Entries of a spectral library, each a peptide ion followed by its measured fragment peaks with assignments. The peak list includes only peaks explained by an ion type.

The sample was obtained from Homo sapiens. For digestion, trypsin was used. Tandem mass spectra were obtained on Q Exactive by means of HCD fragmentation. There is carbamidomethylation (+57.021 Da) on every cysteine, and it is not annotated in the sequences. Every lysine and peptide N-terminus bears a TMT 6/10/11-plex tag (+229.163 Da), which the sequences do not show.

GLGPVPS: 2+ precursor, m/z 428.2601
185.09: 0.026 "y2-H2O"
203.10: 0.824 "y2"
230.17: 0.167 "cleaved tag"
259.20: 0.042 "a1"
287.19: 0.249 "b1"
372.28: 0.232 "a2"
400.28: 0.236 "b2"
457.30: 1.000 "b3"
526.36: 0.025 "a4"
554.35: 0.176 "b4"
625.42: 0.681 "a5"
653.42: 0.137 "b5"
Estimated probability: 95%